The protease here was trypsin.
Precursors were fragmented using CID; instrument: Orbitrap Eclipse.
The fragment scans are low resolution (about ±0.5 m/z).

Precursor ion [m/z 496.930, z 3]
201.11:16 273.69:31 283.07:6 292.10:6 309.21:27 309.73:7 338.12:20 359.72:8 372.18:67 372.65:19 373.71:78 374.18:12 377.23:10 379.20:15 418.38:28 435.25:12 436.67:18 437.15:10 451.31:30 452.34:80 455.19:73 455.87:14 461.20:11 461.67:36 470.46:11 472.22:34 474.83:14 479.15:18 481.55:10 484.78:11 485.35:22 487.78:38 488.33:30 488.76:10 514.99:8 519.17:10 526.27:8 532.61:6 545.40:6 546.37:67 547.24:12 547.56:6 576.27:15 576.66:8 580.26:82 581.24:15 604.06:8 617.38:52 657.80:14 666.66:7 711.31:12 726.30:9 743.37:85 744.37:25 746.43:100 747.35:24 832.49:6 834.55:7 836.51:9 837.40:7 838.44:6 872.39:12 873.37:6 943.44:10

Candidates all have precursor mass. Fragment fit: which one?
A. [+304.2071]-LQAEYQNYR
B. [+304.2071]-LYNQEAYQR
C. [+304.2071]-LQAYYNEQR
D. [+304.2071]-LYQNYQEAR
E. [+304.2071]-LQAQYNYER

The answer is A, [+304.2071]-LQAEYQNYR. Matched b and y ions stand at 13 for A, 4 for B, 8 for C, 4 for D and 10 for E.

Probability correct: 99%
Identified fragments: 338.12 y2; 452.34 y3; 580.26 y4; 743.37 y5; 372.18 y5 2+; 872.39 y6; 436.67 y6 2+; 943.44 y7; 472.22 y7 2+; 418.38 b1; 546.37 b2; 617.38 b3; 746.43 b4; 373.71 b4 2+; 455.19 b5 2+; 576.27 b7 2+; 657.80 b8 2+; 726.30 y5-NH3; 547.24 b2 M+1; 581.24 y4 M+1; 744.37 y5 M+1; 747.35 b4 M+1; 873.37 y6 M+1